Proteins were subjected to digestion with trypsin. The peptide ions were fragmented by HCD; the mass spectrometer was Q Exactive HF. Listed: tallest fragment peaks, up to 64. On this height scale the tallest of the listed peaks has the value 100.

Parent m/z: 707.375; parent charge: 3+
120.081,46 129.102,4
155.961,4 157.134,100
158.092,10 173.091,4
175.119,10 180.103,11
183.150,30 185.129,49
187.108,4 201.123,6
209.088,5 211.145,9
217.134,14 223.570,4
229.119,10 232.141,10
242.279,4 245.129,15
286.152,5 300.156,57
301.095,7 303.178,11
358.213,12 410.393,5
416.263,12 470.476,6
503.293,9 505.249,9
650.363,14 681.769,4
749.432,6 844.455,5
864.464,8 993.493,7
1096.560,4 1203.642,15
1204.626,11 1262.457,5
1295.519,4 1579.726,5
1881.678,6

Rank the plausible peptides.
AIDLPFLM[Oxidation]PIEDVFSIAGR (confidence 0.98)

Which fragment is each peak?
120.081 = immonium F | 157.134 = a2 | 158.092 = y1-NH3 | 175.119 = y1 | 183.150 = int(LP-CO) | 185.129 = b2 | 201.123 = int(SI) | 211.145 = int(LP) | 217.134 = int(PF-CO) | 229.119 = int(ID) | 232.141 = y2 | 245.129 = int(PF) | 286.152 = y3-NH3 | 300.156 = b3 | 303.178 = y3 | 358.213 = int(LPF) | 416.263 = y4 | 503.293 = y5 | 505.249 = int(PFLM[Oxidation]) | 650.363 = y6 | 749.432 = y7 | 864.464 = y8 | 993.493 = y9 | 1203.642 = y11

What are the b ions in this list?
b2 and b3.

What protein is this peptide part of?
Elongation factor Tu (tuf-2, A0A6S5BY01, Aeromonas veronii), residues 206 to 224; the same sequence is also encoded elsewhere (other genes: 4).

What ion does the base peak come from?
m/z: 157.134 | Ion: a2 | Description: the first 2 residues (AI), charge 1+, minus CO

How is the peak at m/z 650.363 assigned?
It is y6 at m/z 650.363: the last 6 residues (FSIAGR), charge 1+.